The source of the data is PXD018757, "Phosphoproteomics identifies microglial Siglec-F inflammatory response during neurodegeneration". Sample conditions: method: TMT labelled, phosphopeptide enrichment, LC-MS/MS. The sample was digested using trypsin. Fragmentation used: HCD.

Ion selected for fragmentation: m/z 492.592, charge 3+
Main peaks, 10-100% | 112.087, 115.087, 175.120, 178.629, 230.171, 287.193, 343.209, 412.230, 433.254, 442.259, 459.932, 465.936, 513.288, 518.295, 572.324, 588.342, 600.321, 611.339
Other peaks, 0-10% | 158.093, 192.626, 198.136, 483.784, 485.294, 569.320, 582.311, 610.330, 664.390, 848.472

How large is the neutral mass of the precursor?
Neutral mass: 1474.754 Da; formula: (m/z − 1.00728) × 3.

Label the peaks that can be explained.
175.120  y1+
343.209  y3+
287.193  b1+
513.288  b3+
600.321  b4+
483.784  b7++
158.093  y1-NH3+
412.230  y4-H3PO4+
433.254  y8-H3PO4++
582.311  b4-H2O+
518.295  b8-H3PO4++
485.294  a3+
572.324  a4+
459.932  parent-H3PO4+++
112.087  imm. R-NH3
230.171  intact tag

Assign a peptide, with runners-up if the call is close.
[TMT6plex]-GPESPLRS[Phospho]PAR
P(correct): 0.99

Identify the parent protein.
Junction-mediating and -regulatory protein (Jmy, Q9QXM1), residues 127 to 137.

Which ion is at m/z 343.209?
The ion observed at m/z 343.209 is y3+. It represents the last 3 residues (PAR), charge 1+.

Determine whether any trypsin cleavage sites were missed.
Total missed: 1 (after R7).

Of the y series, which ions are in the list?
y1 and y3.